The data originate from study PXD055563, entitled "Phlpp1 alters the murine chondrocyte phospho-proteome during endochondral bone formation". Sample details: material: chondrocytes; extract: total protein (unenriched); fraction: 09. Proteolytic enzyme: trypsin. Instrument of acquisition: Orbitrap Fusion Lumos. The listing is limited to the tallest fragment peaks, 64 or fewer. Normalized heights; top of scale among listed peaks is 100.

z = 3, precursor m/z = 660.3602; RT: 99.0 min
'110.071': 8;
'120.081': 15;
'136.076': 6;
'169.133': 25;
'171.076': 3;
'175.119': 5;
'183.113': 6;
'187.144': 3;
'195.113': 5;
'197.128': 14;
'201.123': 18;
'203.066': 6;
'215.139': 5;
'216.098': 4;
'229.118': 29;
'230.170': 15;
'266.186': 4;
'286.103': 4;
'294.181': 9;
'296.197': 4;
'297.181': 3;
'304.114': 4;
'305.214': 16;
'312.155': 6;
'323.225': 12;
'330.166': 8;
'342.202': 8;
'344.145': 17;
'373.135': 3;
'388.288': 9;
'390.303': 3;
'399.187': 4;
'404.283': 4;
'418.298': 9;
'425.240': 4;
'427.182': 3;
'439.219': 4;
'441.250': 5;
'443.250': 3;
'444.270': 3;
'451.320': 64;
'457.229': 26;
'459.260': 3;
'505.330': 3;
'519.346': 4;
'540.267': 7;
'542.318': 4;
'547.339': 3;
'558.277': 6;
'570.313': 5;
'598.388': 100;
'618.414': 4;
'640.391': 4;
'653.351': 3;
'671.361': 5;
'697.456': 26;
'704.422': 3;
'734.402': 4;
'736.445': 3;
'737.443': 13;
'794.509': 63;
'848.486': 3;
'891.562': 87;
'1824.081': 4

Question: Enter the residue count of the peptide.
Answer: Number of residues: 15.

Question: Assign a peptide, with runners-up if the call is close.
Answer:
- LDLDLTSDSQPPVFK(tmtpro), probability 99%

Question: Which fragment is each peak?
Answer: immonium F 120.081, internal PV-CO 169.133, internal LT-CO 187.144, internal PP 195.113, internal PV 197.128, a2 201.123, internal SD 203.066, internal LT 215.139, internal SQ 216.098, b2 229.118, internal TSD-H2O 286.103, internal PPV 294.181, internal TSD 304.114, cleaved tag 305.214, internal DLT-H2O 312.155, internal DLT 330.166, b3 342.202, internal DLD 344.145, b4-H2O 439.219, internal PPVF 441.250, internal LDLT 443.250, y1 451.320, b4 457.229, a5 542.318, b5 570.313, y2 598.388, b6-H2O 653.351, b6 671.361, y3 697.456, y4 794.509, y5 891.562

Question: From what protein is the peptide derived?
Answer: Transcription intermediary factor 1-beta (Trim28, Q62318), residues 493 to 507.

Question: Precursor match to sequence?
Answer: The calculated value is m/z 660.3601, and the resulting error is +0.2 ppm.

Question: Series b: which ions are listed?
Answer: b2, b3, b4, b5 and b6.